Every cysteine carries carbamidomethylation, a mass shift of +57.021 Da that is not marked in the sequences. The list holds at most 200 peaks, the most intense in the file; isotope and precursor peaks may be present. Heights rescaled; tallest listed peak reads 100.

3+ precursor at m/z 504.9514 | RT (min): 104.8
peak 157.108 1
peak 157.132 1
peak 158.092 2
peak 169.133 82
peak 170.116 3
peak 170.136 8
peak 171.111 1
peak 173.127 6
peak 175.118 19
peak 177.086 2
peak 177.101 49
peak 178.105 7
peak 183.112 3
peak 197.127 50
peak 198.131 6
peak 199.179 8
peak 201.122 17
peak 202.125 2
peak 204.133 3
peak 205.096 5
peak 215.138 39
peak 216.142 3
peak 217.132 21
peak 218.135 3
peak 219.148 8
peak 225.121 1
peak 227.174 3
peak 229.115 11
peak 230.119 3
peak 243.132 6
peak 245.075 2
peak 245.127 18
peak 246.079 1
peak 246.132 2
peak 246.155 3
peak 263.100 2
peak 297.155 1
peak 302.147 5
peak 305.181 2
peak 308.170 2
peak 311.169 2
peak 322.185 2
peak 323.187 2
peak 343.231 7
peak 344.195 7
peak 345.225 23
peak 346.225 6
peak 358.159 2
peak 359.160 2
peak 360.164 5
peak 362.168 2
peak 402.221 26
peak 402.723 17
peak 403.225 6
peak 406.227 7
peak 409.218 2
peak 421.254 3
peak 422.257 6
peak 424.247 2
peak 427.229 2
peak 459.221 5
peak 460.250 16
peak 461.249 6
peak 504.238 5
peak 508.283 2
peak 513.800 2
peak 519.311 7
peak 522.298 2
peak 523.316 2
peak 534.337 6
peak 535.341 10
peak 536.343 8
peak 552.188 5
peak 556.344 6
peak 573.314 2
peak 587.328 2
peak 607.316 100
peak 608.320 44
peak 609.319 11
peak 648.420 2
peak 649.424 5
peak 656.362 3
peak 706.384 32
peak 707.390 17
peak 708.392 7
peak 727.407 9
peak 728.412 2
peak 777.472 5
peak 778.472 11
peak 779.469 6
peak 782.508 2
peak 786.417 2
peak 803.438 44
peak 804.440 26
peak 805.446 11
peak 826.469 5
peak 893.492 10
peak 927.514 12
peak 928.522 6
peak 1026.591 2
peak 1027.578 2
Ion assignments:
  204.13 y2 +GK
  305.18 y3 +T
  406.23 y4 +T
  519.31 y5 +I
  656.36 y6 +H
  727.41 y7 +A
  826.47 y8 +V
  927.51 y9 +T
  1026.59 y10 +V
  513.80 y10++
  587.33 y11++ +F
  243.13 b2 +EI
  225.12 b2-H2O
  215.14 a2
  216.14 a2 isotope
  728.41 y7 isotope
  928.52 y9 isotope
Likeliest peptide: EIPFVTVAHITTGK (fairly confident)
Modified residues: none | Theoretical neutral mass: 1511.8348 Da | Share of listed intensity explained: 11%

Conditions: Digestion was done with trypsin. Data were collected on Q Exactive.